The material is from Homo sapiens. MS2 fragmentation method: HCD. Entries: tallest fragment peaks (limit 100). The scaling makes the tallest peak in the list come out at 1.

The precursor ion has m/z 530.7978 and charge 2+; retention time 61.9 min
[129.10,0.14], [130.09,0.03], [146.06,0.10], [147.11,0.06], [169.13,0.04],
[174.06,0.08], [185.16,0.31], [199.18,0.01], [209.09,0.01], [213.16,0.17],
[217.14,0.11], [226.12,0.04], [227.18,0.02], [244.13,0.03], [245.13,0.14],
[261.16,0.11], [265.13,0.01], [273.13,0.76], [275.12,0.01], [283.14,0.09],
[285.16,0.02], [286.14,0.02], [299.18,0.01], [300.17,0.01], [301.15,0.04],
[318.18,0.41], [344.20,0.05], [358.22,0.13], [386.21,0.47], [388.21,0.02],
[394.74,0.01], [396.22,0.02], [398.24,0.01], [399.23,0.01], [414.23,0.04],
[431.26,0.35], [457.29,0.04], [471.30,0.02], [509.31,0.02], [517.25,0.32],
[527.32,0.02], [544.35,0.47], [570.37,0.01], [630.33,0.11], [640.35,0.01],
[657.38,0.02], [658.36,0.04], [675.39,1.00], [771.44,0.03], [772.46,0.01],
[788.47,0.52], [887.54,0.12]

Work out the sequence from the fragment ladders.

At charge 2+, a precursor m/z of 530.7978 gives a neutral mass of 1059.581 Da.

The y-ion series, read from the C-terminus, with a start of 19.018 (water plus a proton):
y1 147.11: +128.09 = K
y2 261.16: +114.05 = N
y3 318.18: +57.02 = G
y4 431.26: +113.08 = L/I
y5 544.35: +113.09 = L/I
y6 675.39: +131.04 = M
y7 788.47: +113.08 = L/I
y8 887.54: +99.07 = V
Last y -> MH+ (whole peptide): 173.05 = M with the terminal +42.01

Starting from a proton (1.007), the b series reads from the N-terminus:
b1 174.06: +173.05 = M with the terminal +42.01
b2 273.13: +99.07 = V
b3 386.21: +113.08 = L/I
b4 517.25: +131.04 = M
b5 630.33: +113.08 = L/I

Match: [Acetyl]-MVIMLIGNK, calculated mass 1059.582 Da. Telling L from I takes more than these masses.

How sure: confident
Peak labels: 147.11 y1, 261.16 y2, 318.18 y3, 431.26 y4, 544.35 y5, 675.39 y6, 788.47 y7, 394.74 y7++, 887.54 y8, 174.06 b1, 273.13 b2, 386.21 b3, 517.25 b4, 630.33 b5, 129.10 y1-H2O, 130.09 y1-NH3, 244.13 y2-NH3, 300.17 y3-H2O, 301.15 y3-NH3, 414.23 y4-NH3, 527.32 y5-NH3, 658.36 y6-NH3, 771.44 y7-NH3, 146.06 a1, 245.13 a2, 358.22 a3, 185.16 internal VI-CO, 199.18 internal LI-CO, 213.16 internal VI, 227.18 internal LI, 285.16 internal IGN, 344.20 internal VIM, 398.24 internal LIGN, 457.29 internal VIML, 471.30 internal IMLI